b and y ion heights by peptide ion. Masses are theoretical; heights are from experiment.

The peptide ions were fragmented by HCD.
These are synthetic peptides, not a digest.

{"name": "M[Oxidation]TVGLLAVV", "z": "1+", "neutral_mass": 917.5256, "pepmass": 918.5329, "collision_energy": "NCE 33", "mz": [217.155, 249.090, 348.159, 405.180, 518.264, 631.348, 702.385, 801.454], "h": [63, 999, 716, 863, 507, 231, 242, 46], "ion": ["y2", "b2", "b3", "b4", "b5", "b6", "b7", "b8"]}

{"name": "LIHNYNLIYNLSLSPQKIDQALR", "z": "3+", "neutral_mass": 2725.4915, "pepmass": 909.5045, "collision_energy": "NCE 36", "mz": [175.119, 227.175, 288.203, 359.240, 364.234, 378.195, 422.256, 434.737, 478.277, 487.299, 491.279, 534.812, 578.328, 602.326, 641.341, 678.386, 686.375, 715.410, 734.928, 755.383, 791.949, 843.505, 868.468, 873.481, 930.023, 971.563, 981.552, 986.565, 1068.616, 1125.118, 1144.615, 1155.648, 1182.140, 1250.669, 1258.658, 1268.732, 1355.764, 1468.848, 1582.891, 1745.954, 1859.039], "h": [229, 39, 39, 65, 375, 41, 23, 45, 131, 679, 45, 268, 85, 247, 94, 44, 43, 297, 27, 412, 55, 275, 461, 58, 22, 112, 318, 31, 999, 18, 100, 531, 26, 41, 90, 221, 346, 90, 96, 84, 18], "ion": ["y1", "b2", "y2", "y3", "b3", "b6++", "y7++", "b7++", "b4", "y4", "b8++", "y9++", "y10++", "y5", "b5", "y12++", "b11++", "y6", "y13++", "b6", "y14++", "y7", "b7", "y15++", "y16++", "y8", "b8", "y17++", "y9", "y19++", "b9", "y10", "y20++", "y21++", "b10", "y11", "y12", "y13", "y14", "y15", "y16"]}

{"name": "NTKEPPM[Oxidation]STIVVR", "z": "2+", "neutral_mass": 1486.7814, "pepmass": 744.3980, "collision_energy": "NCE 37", "mz": [175.119, 216.098, 344.193, 459.758, 473.235, 508.284, 674.420, 918.508, 1015.560, 1144.603], "h": [474, 240, 70, 302, 602, 789, 164, 171, 999, 162], "ion": ["y1", "b2", "b3", "y8++", "b4", "y9++", "y6", "y8", "y9", "y10"]}

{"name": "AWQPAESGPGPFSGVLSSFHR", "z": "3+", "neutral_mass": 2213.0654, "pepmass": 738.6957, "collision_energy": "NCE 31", "mz": [175.119, 230.127, 258.124, 312.178, 317.159, 373.701, 386.182, 459.246, 495.262, 546.278, 617.322, 633.310, 645.833, 683.315, 694.359, 722.870, 746.394, 766.386, 830.908, 845.463, 866.426, 902.484, 914.952, 989.516, 1136.585, 1233.637, 1290.659, 1387.712, 1444.733, 1531.765], "h": [163, 290, 620, 76, 27, 29, 166, 56, 22, 123, 108, 367, 62, 18, 390, 273, 376, 200, 91, 69, 74, 287, 999, 291, 58, 202, 105, 222, 103, 94], "ion": ["y1", "y3++", "b2", "y2", "y5++", "y6++", "b3", "y3", "y9++", "y4", "y11++", "y5", "y12++", "b6", "y13++", "y14++", "y6", "y15++", "y16++", "y7", "y17++", "y8", "y18++", "y9", "y10", "y11", "y12", "y13", "y14", "y15"]}

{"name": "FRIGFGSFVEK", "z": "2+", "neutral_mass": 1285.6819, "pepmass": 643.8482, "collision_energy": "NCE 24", "mz": [147.113, 276.155, 304.177, 375.224, 506.274, 570.795, 765.404, 870.436, 912.473, 983.520, 1011.541, 1140.584], "h": [514, 500, 128, 78, 134, 124, 181, 73, 458, 430, 967, 999], "ion": ["y1", "y2", "b2", "y3", "b9++", "b10++", "b7", "y8", "b8", "y9", "b9", "b10"]}

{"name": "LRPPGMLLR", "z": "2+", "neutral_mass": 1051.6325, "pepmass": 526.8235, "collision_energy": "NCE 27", "mz": [175.119, 270.192, 392.231, 470.281, 589.349, 652.360, 686.402, 765.444, 783.455, 878.528], "h": [184, 482, 253, 30, 89, 26, 39, 92, 999, 187], "ion": ["y1", "b2", "y7++", "y8++", "y5", "b6", "y6", "b7", "y7", "b8"]}